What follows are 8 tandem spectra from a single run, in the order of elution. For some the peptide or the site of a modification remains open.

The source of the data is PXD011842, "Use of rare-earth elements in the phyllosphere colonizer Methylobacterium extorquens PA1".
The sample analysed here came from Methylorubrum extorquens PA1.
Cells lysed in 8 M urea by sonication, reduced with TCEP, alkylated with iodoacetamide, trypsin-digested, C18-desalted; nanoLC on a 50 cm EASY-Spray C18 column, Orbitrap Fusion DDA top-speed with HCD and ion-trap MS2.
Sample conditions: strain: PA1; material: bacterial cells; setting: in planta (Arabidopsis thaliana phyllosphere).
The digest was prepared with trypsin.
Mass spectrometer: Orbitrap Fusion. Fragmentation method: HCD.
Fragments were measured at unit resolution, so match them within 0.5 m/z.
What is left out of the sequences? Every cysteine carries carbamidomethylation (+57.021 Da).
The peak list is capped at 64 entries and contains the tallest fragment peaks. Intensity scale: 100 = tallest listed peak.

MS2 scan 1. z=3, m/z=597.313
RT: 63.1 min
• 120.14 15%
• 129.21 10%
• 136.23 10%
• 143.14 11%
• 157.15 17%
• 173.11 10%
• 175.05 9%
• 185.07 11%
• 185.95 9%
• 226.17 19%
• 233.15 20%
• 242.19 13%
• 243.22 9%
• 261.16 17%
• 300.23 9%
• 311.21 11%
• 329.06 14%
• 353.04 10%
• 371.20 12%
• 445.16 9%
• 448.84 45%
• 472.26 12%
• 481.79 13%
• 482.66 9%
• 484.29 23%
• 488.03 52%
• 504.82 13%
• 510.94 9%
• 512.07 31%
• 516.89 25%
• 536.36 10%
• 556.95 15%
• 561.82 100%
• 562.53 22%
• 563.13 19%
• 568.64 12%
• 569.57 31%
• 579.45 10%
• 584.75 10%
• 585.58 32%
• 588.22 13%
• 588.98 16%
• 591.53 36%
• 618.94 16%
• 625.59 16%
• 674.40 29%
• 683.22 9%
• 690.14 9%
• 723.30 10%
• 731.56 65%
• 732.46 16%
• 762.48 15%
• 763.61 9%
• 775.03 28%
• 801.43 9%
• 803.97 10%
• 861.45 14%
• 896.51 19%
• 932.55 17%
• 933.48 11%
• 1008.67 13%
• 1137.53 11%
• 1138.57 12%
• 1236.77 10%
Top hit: AGLSPQVEFVHLSSYR
Certainty: secure
Runners-up: none found
Interpreted peaks:
• 120.14 15% <imm F>
• 129.21 10% <b2>
• 136.23 10% <imm Y>
• 143.14 11% <unknown>
• 157.15 17% <y1-H2O>
• 173.11 10% <unknown>
• 175.05 9% <y1>
• 185.07 11% <unknown>
• 185.95 9% <unknown>
• 226.17 19% <unknown>
• 233.15 20% <unknown>
• 242.19 13% <b3>
• 243.22 9% <unknown>
• 261.16 17% <unknown>
• 300.23 9% <unknown>
• 311.21 11% <b4-H2O>
• 329.06 14% <b4>
• 353.04 10% <unknown>
• 371.20 12% <unknown>
• 445.16 9% <unknown>
• 448.84 45% <unknown>
• 472.26 12% <unknown>
• 481.79 13% <unknown>
• 482.66 9% <unknown>
• 484.29 23% <unknown>
• 488.03 52% <y12 3+>
• 504.82 13% <y8 2+>
• 510.94 9% <unknown>
• 512.07 31% <y4>
• 516.89 25% <unknown>
• 536.36 10% <b6-H2O>
• 556.95 15% <unknown>
• 561.82 100% <unknown>
• 562.53 22% <unknown>
• 563.13 19% <unknown>
• 568.64 12% <unknown>
• 569.57 31% <y9 2+>
• 579.45 10% <unknown>
• 584.75 10% <unknown>
• 585.58 32% <unknown>
• 588.22 13% <unknown>
• 588.98 16% <unknown>
• 591.53 36% <prec-H2O 3+>
• 618.94 16% <y10 2+>
• 625.59 16% <unknown>
• 674.40 29% <unknown>
• 683.22 9% <y11 2+ or b13 2+>
• 690.14 9% <unknown>
• 723.30 10% <unknown>
• 731.56 65% <y12 2+>
• 732.46 16% <unknown>
• 762.48 15% <y6>
• 763.61 9% <y6 isotope>
• 775.03 28% <y13 2+>
• 801.43 9% <unknown>
• 803.97 10% <unknown>
• 861.45 14% <y7>
• 896.51 19% <unknown>
• 932.55 17% <unknown>
• 933.48 11% <unknown>
• 1008.67 13% <y8>
• 1137.53 11% <y9>
• 1138.57 12% <unknown>
• 1236.77 10% <y10>

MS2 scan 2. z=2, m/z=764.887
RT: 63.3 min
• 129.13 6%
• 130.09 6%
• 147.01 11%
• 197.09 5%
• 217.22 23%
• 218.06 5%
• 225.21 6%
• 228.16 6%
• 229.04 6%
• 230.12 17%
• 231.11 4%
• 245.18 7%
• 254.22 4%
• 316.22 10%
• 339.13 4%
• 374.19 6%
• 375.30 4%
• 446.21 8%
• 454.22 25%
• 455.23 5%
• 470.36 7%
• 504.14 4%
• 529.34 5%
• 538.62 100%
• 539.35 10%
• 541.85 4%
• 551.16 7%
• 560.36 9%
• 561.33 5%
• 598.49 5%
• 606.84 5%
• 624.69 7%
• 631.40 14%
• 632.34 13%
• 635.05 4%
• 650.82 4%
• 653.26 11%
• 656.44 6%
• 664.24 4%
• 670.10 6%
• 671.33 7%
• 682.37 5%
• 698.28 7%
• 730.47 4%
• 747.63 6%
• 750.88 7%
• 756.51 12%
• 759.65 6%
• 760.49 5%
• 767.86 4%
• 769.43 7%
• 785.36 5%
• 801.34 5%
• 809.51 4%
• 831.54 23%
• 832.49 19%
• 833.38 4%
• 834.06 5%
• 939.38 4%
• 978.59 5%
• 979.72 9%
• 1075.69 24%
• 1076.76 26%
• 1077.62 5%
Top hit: [Gln->pyro-Glu]-QLGGDPFAEAGEVKK
Certainty: secure
Runners-up: none found
Interpreted peaks:
• 129.13 6% <y1-H2O>
• 130.09 6% <unknown>
• 147.01 11% <y1>
• 197.09 5% <a2>
• 217.22 23% <unknown>
• 218.06 5% <unknown>
• 225.21 6% <b2>
• 228.16 6% <unknown>
• 229.04 6% <unknown>
• 230.12 17% <unknown>
• 231.11 4% <unknown>
• 245.18 7% <unknown>
• 254.22 4% <a3>
• 316.22 10% <unknown>
• 339.13 4% <b4>
• 374.19 6% <y3>
• 375.30 4% <unknown>
• 446.21 8% <unknown>
• 454.22 25% <b5>
• 455.23 5% <b5 isotope>
• 470.36 7% <unknown>
• 504.14 4% <unknown>
• 529.34 5% <unknown>
• 538.62 100% <y10 2+>
• 539.35 10% <unknown>
• 541.85 4% <unknown>
• 551.16 7% <b6>
• 560.36 9% <y5>
• 561.33 5% <unknown>
• 598.49 5% <unknown>
• 606.84 5% <unknown>
• 624.69 7% <unknown>
• 631.40 14% <y6>
• 632.34 13% <unknown>
• 635.05 4% <unknown>
• 650.82 4% <unknown>
• 653.26 11% <y13 2+>
• 656.44 6% <unknown>
• 664.24 4% <unknown>
• 670.10 6% <unknown>
• 671.33 7% <unknown>
• 682.37 5% <unknown>
• 698.28 7% <b7>
• 730.47 4% <unknown>
• 747.63 6% <unknown>
• 750.88 7% <unknown>
• 756.51 12% <unknown>
• 759.65 6% <unknown>
• 760.49 5% <unknown>
• 767.86 4% <unknown>
• 769.43 7% <b8>
• 785.36 5% <unknown>
• 801.34 5% <unknown>
• 809.51 4% <unknown>
• 831.54 23% <y8>
• 832.49 19% <unknown>
• 833.38 4% <unknown>
• 834.06 5% <unknown>
• 939.38 4% <unknown>
• 978.59 5% <y9>
• 979.72 9% <unknown>
• 1075.69 24% <y10>
• 1076.76 26% <unknown>
• 1077.62 5% <unknown>

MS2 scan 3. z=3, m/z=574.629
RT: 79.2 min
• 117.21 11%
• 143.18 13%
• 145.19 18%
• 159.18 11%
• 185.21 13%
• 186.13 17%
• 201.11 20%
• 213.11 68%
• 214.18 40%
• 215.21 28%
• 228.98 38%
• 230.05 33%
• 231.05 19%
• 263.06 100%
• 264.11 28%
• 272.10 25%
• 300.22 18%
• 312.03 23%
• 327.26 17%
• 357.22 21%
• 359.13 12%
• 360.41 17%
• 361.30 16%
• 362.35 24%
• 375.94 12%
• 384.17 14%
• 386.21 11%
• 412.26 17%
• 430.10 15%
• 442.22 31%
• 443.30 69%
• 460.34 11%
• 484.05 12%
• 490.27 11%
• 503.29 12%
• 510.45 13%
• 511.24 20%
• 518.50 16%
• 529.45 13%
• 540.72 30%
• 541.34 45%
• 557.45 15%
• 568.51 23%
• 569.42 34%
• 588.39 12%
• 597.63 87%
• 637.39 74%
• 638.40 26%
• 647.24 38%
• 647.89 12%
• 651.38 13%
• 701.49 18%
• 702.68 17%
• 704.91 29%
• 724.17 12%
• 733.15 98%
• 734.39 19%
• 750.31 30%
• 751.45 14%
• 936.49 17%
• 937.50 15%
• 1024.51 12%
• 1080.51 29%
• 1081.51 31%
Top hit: SGLGDVIGSWIGHGPNR
Certainty: secure
Runners-up: none found
Interpreted peaks:
• 117.21 11% <a2>
• 143.18 13% <unknown>
• 145.19 18% <b2 or y2 2+>
• 159.18 11% <imm W>
• 185.21 13% <unknown>
• 186.13 17% <unknown>
• 201.11 20% <unknown>
• 213.11 68% <unknown>
• 214.18 40% <unknown>
• 215.21 28% <unknown>
• 228.98 38% <unknown>
• 230.05 33% <unknown>
• 231.05 19% <unknown>
• 263.06 100% <unknown>
• 264.11 28% <unknown>
• 272.10 25% <y2-NH3>
• 300.22 18% <unknown>
• 312.03 23% <unknown>
• 327.26 17% <unknown>
• 357.22 21% <unknown>
• 359.13 12% <unknown>
• 360.41 17% <unknown>
• 361.30 16% <unknown>
• 362.35 24% <unknown>
• 375.94 12% <y7 2+>
• 384.17 14% <unknown>
• 386.21 11% <y3>
• 412.26 17% <b5-H2O>
• 430.10 15% <b5>
• 442.22 31% <unknown>
• 443.30 69% <y4>
• 460.34 11% <unknown>
• 484.05 12% <unknown>
• 490.27 11% <unknown>
• 503.29 12% <unknown>
• 510.45 13% <unknown>
• 511.24 20% <b6-H2O>
• 518.50 16% <unknown>
• 529.45 13% <b6>
• 540.72 30% <y10 2+>
• 541.34 45% <unknown>
• 557.45 15% <unknown>
• 568.51 23% <unknown>
• 569.42 34% <unknown>
• 588.39 12% <unknown>
• 597.63 87% <y11 2+>
• 637.39 74% <y6>
• 638.40 26% <y6 isotope>
• 647.24 38% <y12 2+>
• 647.89 12% <unknown>
• 651.38 13% <unknown>
• 701.49 18% <unknown>
• 702.68 17% <unknown>
• 704.91 29% <unknown>
• 724.17 12% <unknown>
• 733.15 98% <y14 2+>
• 734.39 19% <unknown>
• 750.31 30% <y7>
• 751.45 14% <y7 isotope>
• 936.49 17% <y8>
• 937.50 15% <unknown>
• 1024.51 12% <unknown>
• 1080.51 29% <y10>
• 1081.51 31% <unknown>

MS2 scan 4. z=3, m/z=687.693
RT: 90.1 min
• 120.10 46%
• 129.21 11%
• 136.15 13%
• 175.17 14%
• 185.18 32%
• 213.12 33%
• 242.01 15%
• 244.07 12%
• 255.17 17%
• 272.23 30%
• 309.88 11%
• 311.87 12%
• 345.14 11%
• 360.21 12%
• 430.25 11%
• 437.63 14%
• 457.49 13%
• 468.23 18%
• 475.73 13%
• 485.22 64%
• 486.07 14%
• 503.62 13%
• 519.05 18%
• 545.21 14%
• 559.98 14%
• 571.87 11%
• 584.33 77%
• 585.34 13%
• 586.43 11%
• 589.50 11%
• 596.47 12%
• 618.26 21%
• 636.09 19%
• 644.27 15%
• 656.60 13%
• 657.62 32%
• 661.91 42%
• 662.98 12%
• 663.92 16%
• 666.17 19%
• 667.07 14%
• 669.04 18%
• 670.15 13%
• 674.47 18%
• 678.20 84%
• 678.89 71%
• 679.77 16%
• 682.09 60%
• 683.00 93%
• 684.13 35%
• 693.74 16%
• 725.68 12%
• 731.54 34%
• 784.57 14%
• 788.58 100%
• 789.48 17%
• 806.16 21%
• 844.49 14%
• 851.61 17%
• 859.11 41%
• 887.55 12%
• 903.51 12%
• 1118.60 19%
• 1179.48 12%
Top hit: LVFPGGCLVGDSAGFVNVPR
Certainty: secure
Runners-up: none found
Interpreted peaks:
• 120.10 46% <imm F>
• 129.21 11% <unknown>
• 136.15 13% <unknown>
• 175.17 14% <y1>
• 185.18 32% <a2>
• 213.12 33% <b2>
• 242.01 15% <unknown>
• 244.07 12% <unknown>
• 255.17 17% <y2-NH3>
• 272.23 30% <y2>
• 309.88 11% <unknown>
• 311.87 12% <unknown>
• 345.14 11% <unknown>
• 360.21 12% <b3>
• 430.25 11% <y8 2+>
• 437.63 14% <unknown>
• 457.49 13% <b4>
• 468.23 18% <y4-NH3>
• 475.73 13% <unknown>
• 485.22 64% <y4>
• 486.07 14% <y4 isotope>
• 503.62 13% <unknown>
• 519.05 18% <unknown>
• 545.21 14% <unknown>
• 559.98 14% <y11 2+>
• 571.87 11% <unknown>
• 584.33 77% <y5>
• 585.34 13% <y5 isotope>
• 586.43 11% <unknown>
• 589.50 11% <unknown>
• 596.47 12% <unknown>
• 618.26 21% <unknown>
• 636.09 19% <unknown>
• 644.27 15% <unknown>
• 656.60 13% <unknown>
• 657.62 32% <unknown>
• 661.91 42% <unknown>
• 662.98 12% <unknown>
• 663.92 16% <unknown>
• 666.17 19% <y13 2+ or b14 2+>
• 667.07 14% <unknown>
• 669.04 18% <unknown>
• 670.15 13% <unknown>
• 674.47 18% <unknown>
• 678.20 84% <unknown>
• 678.89 71% <unknown>
• 679.77 16% <unknown>
• 682.09 60% <prec-H2O 3+>
• 683.00 93% <unknown>
• 684.13 35% <unknown>
• 693.74 16% <unknown>
• 725.68 12% <unknown>
• 731.54 34% <y6>
• 784.57 14% <unknown>
• 788.58 100% <y7>
• 789.48 17% <y7 isotope>
• 806.16 21% <unknown>
• 844.49 14% <b8>
• 851.61 17% <y17 2+>
• 859.11 41% <unknown>
• 887.55 12% <unknown>
• 903.51 12% <unknown>
• 1118.60 19% <y11>
• 1179.48 12% <unknown>

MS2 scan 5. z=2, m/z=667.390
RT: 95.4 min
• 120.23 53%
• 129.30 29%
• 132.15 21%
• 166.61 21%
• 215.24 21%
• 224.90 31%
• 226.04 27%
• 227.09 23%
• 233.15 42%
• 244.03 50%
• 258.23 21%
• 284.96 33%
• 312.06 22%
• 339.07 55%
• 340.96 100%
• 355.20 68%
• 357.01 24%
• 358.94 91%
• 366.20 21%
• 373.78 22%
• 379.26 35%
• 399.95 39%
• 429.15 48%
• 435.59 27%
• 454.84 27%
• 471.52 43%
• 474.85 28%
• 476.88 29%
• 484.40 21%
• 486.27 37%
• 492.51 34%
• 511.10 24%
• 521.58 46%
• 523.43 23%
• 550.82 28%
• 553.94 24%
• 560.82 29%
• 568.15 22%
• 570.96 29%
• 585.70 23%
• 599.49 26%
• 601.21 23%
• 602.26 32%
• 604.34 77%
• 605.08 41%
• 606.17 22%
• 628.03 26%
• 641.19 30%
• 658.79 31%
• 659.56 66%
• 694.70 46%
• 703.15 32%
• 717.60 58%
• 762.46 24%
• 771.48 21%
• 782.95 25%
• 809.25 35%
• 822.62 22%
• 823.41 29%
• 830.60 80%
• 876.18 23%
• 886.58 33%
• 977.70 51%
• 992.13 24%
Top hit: ENLFLIGLSSLK
Certainty: probable
Runners-up: none found
Interpreted peaks:
• 120.23 53% <imm F>
• 129.30 29% <y1-H2O>
• 132.15 21% <unknown>
• 166.61 21% <unknown>
• 215.24 21% <unknown>
• 224.90 31% <unknown>
• 226.04 27% <unknown>
• 227.09 23% <unknown>
• 233.15 42% <unknown>
• 244.03 50% <b2>
• 258.23 21% <unknown>
• 284.96 33% <unknown>
• 312.06 22% <unknown>
• 339.07 55% <unknown>
• 340.96 100% <unknown>
• 355.20 68% <unknown>
• 357.01 24% <b3>
• 358.94 91% <unknown>
• 366.20 21% <unknown>
• 373.78 22% <unknown>
• 379.26 35% <unknown>
• 399.95 39% <unknown>
• 429.15 48% <unknown>
• 435.59 27% <unknown>
• 454.84 27% <unknown>
• 471.52 43% <unknown>
• 474.85 28% <unknown>
• 476.88 29% <unknown>
• 484.40 21% <unknown>
• 486.27 37% <b4-H2O>
• 492.51 34% <unknown>
• 511.10 24% <unknown>
• 521.58 46% <unknown>
• 523.43 23% <unknown>
• 550.82 28% <unknown>
• 553.94 24% <unknown>
• 560.82 29% <unknown>
• 568.15 22% <unknown>
• 570.96 29% <unknown>
• 585.70 23% <unknown>
• 599.49 26% <b5-H2O>
• 601.21 23% <unknown>
• 602.26 32% <unknown>
• 604.34 77% <y6>
• 605.08 41% <unknown>
• 606.17 22% <unknown>
• 628.03 26% <unknown>
• 641.19 30% <unknown>
• 658.79 31% <prec-H2O 2+>
• 659.56 66% <unknown>
• 694.70 46% <unknown>
• 703.15 32% <unknown>
• 717.60 58% <y7>
• 762.46 24% <unknown>
• 771.48 21% <unknown>
• 782.95 25% <unknown>
• 809.25 35% <unknown>
• 822.62 22% <unknown>
• 823.41 29% <unknown>
• 830.60 80% <y8>
• 876.18 23% <unknown>
• 886.58 33% <unknown>
• 977.70 51% <y9>
• 992.13 24% <unknown>

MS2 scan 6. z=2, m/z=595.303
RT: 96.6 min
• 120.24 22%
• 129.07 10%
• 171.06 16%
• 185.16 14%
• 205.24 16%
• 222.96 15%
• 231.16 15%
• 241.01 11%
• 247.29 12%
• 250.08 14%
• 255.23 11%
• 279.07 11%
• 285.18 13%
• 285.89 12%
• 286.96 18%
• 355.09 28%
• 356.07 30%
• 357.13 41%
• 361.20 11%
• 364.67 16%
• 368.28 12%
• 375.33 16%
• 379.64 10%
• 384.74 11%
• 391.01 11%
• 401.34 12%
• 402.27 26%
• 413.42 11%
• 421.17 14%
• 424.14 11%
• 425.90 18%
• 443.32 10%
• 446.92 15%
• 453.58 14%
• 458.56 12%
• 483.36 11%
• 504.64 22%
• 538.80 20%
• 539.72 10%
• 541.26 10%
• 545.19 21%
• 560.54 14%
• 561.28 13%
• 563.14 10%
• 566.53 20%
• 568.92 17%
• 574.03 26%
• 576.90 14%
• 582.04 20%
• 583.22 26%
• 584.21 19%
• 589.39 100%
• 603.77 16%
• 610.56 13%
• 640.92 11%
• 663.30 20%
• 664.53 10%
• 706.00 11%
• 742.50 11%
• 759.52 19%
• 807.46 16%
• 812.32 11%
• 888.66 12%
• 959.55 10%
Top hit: GLIENPMGM[Oxidation]LV
Certainty: uncertain
Runners-up: GLIENPM[Oxidation]GMLV [outside chance]
Interpreted peaks for the leading candidate:
• 120.24 22% <unknown>
• 129.07 10% <unknown>
• 171.06 16% <b2>
• 185.16 14% <unknown>
• 205.24 16% <unknown>
• 222.96 15% <unknown>
• 231.16 15% <y2>
• 241.01 11% <unknown>
• 247.29 12% <unknown>
• 250.08 14% <unknown>
• 255.23 11% <unknown>
• 279.07 11% <unknown>
• 285.18 13% <unknown>
• 285.89 12% <unknown>
• 286.96 18% <unknown>
• 355.09 28% <unknown>
• 356.07 30% <unknown>
• 357.13 41% <unknown>
• 361.20 11% <unknown>
• 364.67 16% <unknown>
• 368.28 12% <unknown>
• 375.33 16% <unknown>
• 379.64 10% <unknown>
• 384.74 11% <unknown>
• 391.01 11% <unknown>
• 401.34 12% <unknown>
• 402.27 26% <unknown>
• 413.42 11% <b4>
• 421.17 14% <unknown>
• 424.14 11% <unknown>
• 425.90 18% <unknown>
• 443.32 10% <unknown>
• 446.92 15% <unknown>
• 453.58 14% <unknown>
• 458.56 12% <unknown>
• 483.36 11% <unknown>
• 504.64 22% <unknown>
• 538.80 20% <unknown>
• 539.72 10% <unknown>
• 541.26 10% <unknown>
• 545.19 21% <unknown>
• 560.54 14% <unknown>
• 561.28 13% <unknown>
• 563.14 10% <unknown>
• 566.53 20% <unknown>
• 568.92 17% <unknown>
• 574.03 26% <unknown>
• 576.90 14% <unknown>
• 582.04 20% <unknown>
• 583.22 26% <unknown>
• 584.21 19% <unknown>
• 589.39 100% <unknown>
• 603.77 16% <unknown>
• 610.56 13% <unknown>
• 640.92 11% <unknown>
• 663.30 20% <y6>
• 664.53 10% <unknown>
• 706.00 11% <unknown>
• 742.50 11% <unknown>
• 759.52 19% <unknown>
• 807.46 16% <unknown>
• 812.32 11% <b8>
• 888.66 12% <unknown>
• 959.55 10% <b9>

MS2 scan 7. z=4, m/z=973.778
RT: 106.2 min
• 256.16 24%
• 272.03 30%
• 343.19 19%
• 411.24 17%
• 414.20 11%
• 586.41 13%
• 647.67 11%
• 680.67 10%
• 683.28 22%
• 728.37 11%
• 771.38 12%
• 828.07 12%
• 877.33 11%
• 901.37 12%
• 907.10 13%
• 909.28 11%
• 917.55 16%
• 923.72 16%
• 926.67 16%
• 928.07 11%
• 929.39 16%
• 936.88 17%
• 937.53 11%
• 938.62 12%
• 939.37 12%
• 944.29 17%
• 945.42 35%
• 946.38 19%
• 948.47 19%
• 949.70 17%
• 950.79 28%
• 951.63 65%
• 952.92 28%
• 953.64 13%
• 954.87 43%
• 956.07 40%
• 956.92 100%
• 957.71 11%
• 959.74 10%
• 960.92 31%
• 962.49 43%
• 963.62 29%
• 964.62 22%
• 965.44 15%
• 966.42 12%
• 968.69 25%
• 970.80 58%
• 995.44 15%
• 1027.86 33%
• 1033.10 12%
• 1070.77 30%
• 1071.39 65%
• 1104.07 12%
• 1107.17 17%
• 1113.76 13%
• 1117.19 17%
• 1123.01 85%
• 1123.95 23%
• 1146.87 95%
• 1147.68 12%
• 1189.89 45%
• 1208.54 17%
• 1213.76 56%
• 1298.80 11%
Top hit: AAIAEAGVDLDRPVVTTCGSGVTAAIVALALETLGKEPR
Certainty: probable
Runners-up: none found
Interpreted peaks:
• 256.16 24% <b3>
• 272.03 30% <y2>
• 343.19 19% <unknown>
• 411.24 17% <unknown>
• 414.20 11% <unknown>
• 586.41 13% <y5>
• 647.67 11% <unknown>
• 680.67 10% <unknown>
• 683.28 22% <b8>
• 728.37 11% <unknown>
• 771.38 12% <unknown>
• 828.07 12% <unknown>
• 877.33 11% <unknown>
• 901.37 12% <unknown>
• 907.10 13% <unknown>
• 909.28 11% <unknown>
• 917.55 16% <unknown>
• 923.72 16% <unknown>
• 926.67 16% <y18 2+>
• 928.07 11% <unknown>
• 929.39 16% <y8>
• 936.88 17% <unknown>
• 937.53 11% <unknown>
• 938.62 12% <unknown>
• 939.37 12% <unknown>
• 944.29 17% <unknown>
• 945.42 35% <unknown>
• 946.38 19% <unknown>
• 948.47 19% <unknown>
• 949.70 17% <unknown>
• 950.79 28% <unknown>
• 951.63 65% <unknown>
• 952.92 28% <unknown>
• 953.64 13% <unknown>
• 954.87 43% <y19 2+>
• 956.07 40% <unknown>
• 956.92 100% <unknown>
• 957.71 11% <unknown>
• 959.74 10% <unknown>
• 960.92 31% <unknown>
• 962.49 43% <unknown>
• 963.62 29% <unknown>
• 964.62 22% <unknown>
• 965.44 15% <unknown>
• 966.42 12% <unknown>
• 968.69 25% <unknown>
• 970.80 58% <unknown>
• 995.44 15% <unknown>
• 1027.86 33% <unknown>
• 1033.10 12% <unknown>
• 1070.77 30% <b22 2+ or y31 3+>
• 1071.39 65% <unknown>
• 1104.07 12% <unknown>
• 1107.17 17% <y22 2+>
• 1113.76 13% <y10>
• 1117.19 17% <unknown>
• 1123.01 85% <y33 3+>
• 1123.95 23% <unknown>
• 1146.87 95% <unknown>
• 1147.68 12% <unknown>
• 1189.89 45% <unknown>
• 1208.54 17% <y24 2+ or y11-H2O>
• 1213.76 56% <unknown>
• 1298.80 11% <unknown>

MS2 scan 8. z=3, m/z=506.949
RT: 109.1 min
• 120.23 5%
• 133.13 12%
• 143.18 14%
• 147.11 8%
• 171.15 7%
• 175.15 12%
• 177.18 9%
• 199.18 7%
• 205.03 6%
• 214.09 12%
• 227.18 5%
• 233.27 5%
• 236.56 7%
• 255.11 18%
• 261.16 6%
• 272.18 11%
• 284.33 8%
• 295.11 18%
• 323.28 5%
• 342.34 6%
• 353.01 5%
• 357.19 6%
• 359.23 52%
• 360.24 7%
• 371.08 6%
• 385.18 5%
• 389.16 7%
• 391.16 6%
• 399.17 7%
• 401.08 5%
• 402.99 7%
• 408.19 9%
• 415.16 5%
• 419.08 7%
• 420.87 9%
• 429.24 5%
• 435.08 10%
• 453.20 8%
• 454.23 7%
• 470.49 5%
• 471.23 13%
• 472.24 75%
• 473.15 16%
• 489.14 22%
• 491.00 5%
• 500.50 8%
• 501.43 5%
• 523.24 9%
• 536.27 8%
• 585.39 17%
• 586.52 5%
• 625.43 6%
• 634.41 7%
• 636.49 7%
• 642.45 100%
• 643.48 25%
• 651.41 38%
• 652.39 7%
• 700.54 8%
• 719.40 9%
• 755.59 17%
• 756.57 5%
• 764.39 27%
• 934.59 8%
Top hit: FM[Oxidation]LQDLLGLLSPR
Certainty: secure
Runners-up: none found
Interpreted peaks:
• 120.23 5% <unknown>
• 133.13 12% <unknown>
• 143.18 14% <unknown>
• 147.11 8% <unknown>
• 171.15 7% <unknown>
• 175.15 12% <y1>
• 177.18 9% <unknown>
• 199.18 7% <unknown>
• 205.03 6% <unknown>
• 214.09 12% <unknown>
• 227.18 5% <unknown>
• 233.27 5% <unknown>
• 236.56 7% <unknown>
• 255.11 18% <y2-NH3>
• 261.16 6% <unknown>
• 272.18 11% <y2>
• 284.33 8% <unknown>
• 295.11 18% <b2>
• 323.28 5% <unknown>
• 342.34 6% <unknown>
• 353.01 5% <unknown>
• 357.19 6% <unknown>
• 359.23 52% <y3>
• 360.24 7% <y3 isotope>
• 371.08 6% <unknown>
• 385.18 5% <unknown>
• 389.16 7% <unknown>
• 391.16 6% <unknown>
• 399.17 7% <unknown>
• 401.08 5% <unknown>
• 402.99 7% <unknown>
• 408.19 9% <b3>
• 415.16 5% <unknown>
• 419.08 7% <unknown>
• 420.87 9% <unknown>
• 429.24 5% <unknown>
• 435.08 10% <y8 2+>
• 453.20 8% <unknown>
• 454.23 7% <unknown>
• 470.49 5% <unknown>
• 471.23 13% <unknown>
• 472.24 75% <y4>
• 473.15 16% <y4 isotope>
• 489.14 22% <unknown>
• 491.00 5% <unknown>
• 500.50 8% <unknown>
• 501.43 5% <unknown>
• 523.24 9% <unknown>
• 536.27 8% <b4>
• 585.39 17% <y5>
• 586.52 5% <y5 isotope>
• 625.43 6% <y6-NH3>
• 634.41 7% <unknown>
• 636.49 7% <unknown>
• 642.45 100% <y6>
• 643.48 25% <y6 isotope>
• 651.41 38% <b5>
• 652.39 7% <b5 isotope>
• 700.54 8% <unknown>
• 719.40 9% <unknown>
• 755.59 17% <y7>
• 756.57 5% <y7 isotope>
• 764.39 27% <b6>
• 934.59 8% <b8>